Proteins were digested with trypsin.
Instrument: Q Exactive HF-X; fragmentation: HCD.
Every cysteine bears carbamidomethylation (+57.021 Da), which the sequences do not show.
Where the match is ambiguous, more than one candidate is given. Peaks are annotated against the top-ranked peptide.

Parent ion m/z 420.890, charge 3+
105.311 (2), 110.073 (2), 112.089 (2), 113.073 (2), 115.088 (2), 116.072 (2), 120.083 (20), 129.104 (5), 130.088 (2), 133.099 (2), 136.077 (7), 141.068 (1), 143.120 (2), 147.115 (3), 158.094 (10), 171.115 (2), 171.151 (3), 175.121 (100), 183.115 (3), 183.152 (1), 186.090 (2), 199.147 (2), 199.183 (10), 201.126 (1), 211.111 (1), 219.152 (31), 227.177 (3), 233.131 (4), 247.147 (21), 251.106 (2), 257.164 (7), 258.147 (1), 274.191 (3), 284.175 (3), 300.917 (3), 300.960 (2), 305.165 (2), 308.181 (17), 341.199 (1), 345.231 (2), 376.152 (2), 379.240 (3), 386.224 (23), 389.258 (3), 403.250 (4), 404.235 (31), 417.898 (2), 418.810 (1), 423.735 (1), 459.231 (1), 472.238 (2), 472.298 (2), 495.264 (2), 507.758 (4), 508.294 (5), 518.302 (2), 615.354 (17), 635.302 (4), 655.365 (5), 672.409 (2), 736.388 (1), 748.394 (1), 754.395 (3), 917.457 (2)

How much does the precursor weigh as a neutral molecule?
Using (m/z − 1.00728) × 3, the mass is 1259.648 Da.

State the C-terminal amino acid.
The residue is lysine (K).

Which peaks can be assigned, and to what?
110.073 = immonium H | 120.083 = immonium F | 129.104 = y1-H2O | 130.088 = y1-NH3 | 136.077 = immonium Y | 147.115 = y1 | 219.152 = a2 | 247.147 = b2 | 284.175 = y2 | 376.152 = int. PYD | 459.231 = y7^2+ | 507.758 = y8^2+ | 736.388 = y6-H2O | 754.395 = y6 | 917.457 = y7

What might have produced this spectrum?
VFPYDLNQHK
Match confidence: 99%
Another precursor seems to contribute: QVDGIIYMGHK (3+, m/z 420.89): 341.199 = y3 | 472.238 = y4 | 635.302 = y5 | 748.394 = y6